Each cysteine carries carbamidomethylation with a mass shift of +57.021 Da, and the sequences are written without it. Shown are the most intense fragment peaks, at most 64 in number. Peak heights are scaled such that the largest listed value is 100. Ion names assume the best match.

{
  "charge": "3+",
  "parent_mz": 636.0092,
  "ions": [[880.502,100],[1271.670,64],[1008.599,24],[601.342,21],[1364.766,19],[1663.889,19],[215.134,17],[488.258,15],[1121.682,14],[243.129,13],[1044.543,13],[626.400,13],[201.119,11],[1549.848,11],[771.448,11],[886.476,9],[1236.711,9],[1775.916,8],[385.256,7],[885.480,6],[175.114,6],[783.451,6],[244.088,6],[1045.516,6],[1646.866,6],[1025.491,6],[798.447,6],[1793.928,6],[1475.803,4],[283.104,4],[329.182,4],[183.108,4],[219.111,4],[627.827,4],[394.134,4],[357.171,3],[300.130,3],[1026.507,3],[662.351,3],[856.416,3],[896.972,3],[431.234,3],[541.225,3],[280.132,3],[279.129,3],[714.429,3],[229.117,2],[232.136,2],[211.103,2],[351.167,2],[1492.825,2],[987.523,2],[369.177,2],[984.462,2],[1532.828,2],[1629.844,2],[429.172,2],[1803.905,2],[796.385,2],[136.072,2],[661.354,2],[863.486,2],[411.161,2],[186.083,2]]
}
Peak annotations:
385.256	y3 +PLR
783.451	y7
880.502	y8 +P
1008.599	y9 +K
1121.682	y10 +I
1236.711	y11 +D
1364.766	y13 +GA
1492.825	y14 +Q
1549.848	y15 +G
1663.889	y16 +N
896.972	y17++ +E
1475.803	y14-NH3
1532.828	y15-NH3
1646.866	y16-NH3
1775.916	y17-NH3
329.182	a3
229.117	int DI
300.130	int NGQ
429.172	int ENGQ
ID: IENGQGADIKPGNNLPLR
Assignment confidence: very high
Not ruled out: none in contention
PTMs: none
Elemental formula: C81H136N26O27
Calculated monoisotopic mass: 1905.0068 Da
Explained intensity: 45%
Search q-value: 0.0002
From protein: Large ribosomal subunit protein uL2 (rplB, A0ABY3Z3Q2)
Residues: 117-134
Protein's organism: Streptomyces rimosus
Measured neutral mass: 1905.006 Da

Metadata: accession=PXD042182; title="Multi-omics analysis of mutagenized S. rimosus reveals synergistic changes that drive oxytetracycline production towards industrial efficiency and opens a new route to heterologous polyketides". Material from Streptomyces rimosus subsp. rimosus was analysed. The sample: material: cells. Proteins were proteolysed with trypsin. Instrument for these spectra: Q Exactive HF. Peaks come from MaxQuant's processed lists, in which most multiply charged fragments are given as 1+.